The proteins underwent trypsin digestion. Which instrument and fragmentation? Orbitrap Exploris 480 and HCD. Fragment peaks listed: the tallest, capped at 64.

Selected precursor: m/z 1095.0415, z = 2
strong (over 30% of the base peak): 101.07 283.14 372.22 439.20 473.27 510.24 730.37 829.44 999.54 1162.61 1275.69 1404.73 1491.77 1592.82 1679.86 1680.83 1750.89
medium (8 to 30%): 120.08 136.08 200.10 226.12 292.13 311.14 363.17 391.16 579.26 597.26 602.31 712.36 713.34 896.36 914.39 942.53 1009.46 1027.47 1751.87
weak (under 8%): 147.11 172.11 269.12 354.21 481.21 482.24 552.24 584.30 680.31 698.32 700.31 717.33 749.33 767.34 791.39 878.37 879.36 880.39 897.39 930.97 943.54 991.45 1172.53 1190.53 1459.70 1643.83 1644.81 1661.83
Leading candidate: FYQASTSELYGLVQETPQK, confident, 99%
Calculated monoisotopic mass: 2188.0688 Da
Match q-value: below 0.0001
Observed mass: 2188.068 Da
Residues the ladder does not order: F1-Y2, P17-Q18
Fragment ions: 101.07 [imm. Q]; 120.08 [imm. F]; 136.08 [imm. Y]; 147.11 [y1]; 172.11 [int QA-28]; 200.10 [int QA]; 226.12 [int PQ]; 283.14 [a2]; 292.13 [int YQ]; 311.14 [b2]; 354.21 [y3-18]; 363.17 [int YQA]; 372.22 [y3]; 439.20 [b3]; 473.27 [y4]; 482.24 [a4]; 510.24 [b4]; 579.26 [b5-18]; 584.30 [y5-18]; 597.26 [b5]; 602.31 [y5]; 680.31 [b6-18]; 698.32 [b6]; 712.36 [y6-18]; 713.34 [y6-17]; 730.37 [y6]; 767.34 [b7-18]; 829.44 [y7]; 914.39 [b8]; 930.97 [y17-18^2]; 942.53 [y8]; 999.54 [y9]; 1009.46 [b9-18]; 1027.47 [b9]; 1162.61 [y10]; 1172.53 [b10-18]; 1190.53 [b10]; 1275.69 [y11]; 1404.73 [y12]; 1459.70 [b13]; 1491.77 [y13]; 1592.82 [y14]; 1661.83 [y15-18]; 1750.89 [y16]